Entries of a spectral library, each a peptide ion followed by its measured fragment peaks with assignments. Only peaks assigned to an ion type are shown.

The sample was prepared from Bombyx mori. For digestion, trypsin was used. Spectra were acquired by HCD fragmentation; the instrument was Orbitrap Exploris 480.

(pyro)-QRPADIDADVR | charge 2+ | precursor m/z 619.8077
141.103 1 int PA-CO
158.093 4 y1-NH3
169.097 1 int PA
175.119 19 y1
201.124 1 int DI-CO
229.119 1 int DI
240.146 7 a2
251.115 2 b2-NH3
257.161 4 y2-NH3
268.141 23 b2
274.188 100 y2
284.125 7 int PAD
348.168 2 b3-NH3
436.234 1 b4
460.252 8 y4
486.246 3 y9++
534.233 2 b5-NH3
551.259 16 b5
575.281 3 y5
664.346 2 b6
688.365 8 y6
779.370 15 b7
803.392 4 y7
850.413 2 b8
874.432 2 y8
965.435 58 b9
971.483 15 y9
1064.503 2 b10
Estimated probability: 90%

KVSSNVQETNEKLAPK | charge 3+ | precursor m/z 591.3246
211.144 7 b2-NH3
226.156 22 y2-H2O
228.171 11 b2
244.166 100 y2
258.109 7 int QE
289.115 15 int SSN
308.177 8 b6++
315.204 28 b3
388.184 20 int VSSN
428.287 11 y4
450.763 10 y8++
499.254 24 b5-NH3
516.281 29 b5
570.314 7 y10-H2O++
570.804 8 y10-NH3++
585.650 12 parent-NH3+++
587.354 11 a6
598.323 12 b6-NH3
615.348 31 b6
685.429 11 y6
720.875 7 b13-NH3++
729.386 10 b13++
743.407 16 b7
764.394 7 y14-NH3++
764.901 13 b14++
772.904 24 y14++
799.470 21 y7
822.437 10 y15++
900.518 32 y8
1012.543 7 y9-NH3
1029.561 33 y9
1140.593 13 y10-NH3
1157.620 21 y10
1216.586 6 b11
Estimated probability: 99%

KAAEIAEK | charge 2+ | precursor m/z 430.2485
101.108 8 a1
102.055 39 Imm-E
129.102 100 y1-H2O
130.087 47 y1-NH3
147.113 59 y1
258.146 16 y2-H2O
276.156 10 y2
347.195 9 y3
421.733 6 parent-NH3++
660.357 11 y6
731.393 20 y7
Estimated probability: 99%

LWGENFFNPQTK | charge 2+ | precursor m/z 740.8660
159.092 44 Imm-W
198.125 3 int PQ-CO
226.119 20 int PQ
230.151 4 y2-H2O
234.124 6 int NF-CO
244.110 6 int WG
248.161 17 y2
262.120 6 int NF
272.177 57 a2
300.172 28 b2
301.115 7 int GEN
309.157 3 int PQT-H2O
327.167 11 int PQT
340.160 3 int NPQ
357.193 8 b3
358.212 3 y3-H2O
359.194 4 y3-NH3
373.152 8 int WGE
376.221 3 y3
409.187 5 int NFF
441.212 3 int NPQT
448.184 6 int GENF
455.263 8 y4-H2O
456.251 3 y4-NH3
473.273 100 y4
569.307 4 y5-H2O
570.290 8 y5-NH3
587.317 27 y5
717.358 3 y6-NH3
734.386 28 y6
881.455 17 y7
978.469 4 y8-NH3
995.498 20 y8
1124.542 8 y9
1163.550 4 y10-H2O
1164.540 9 y10-NH3
1181.563 69 y10
1367.642 4 y11
Estimated probability: 99%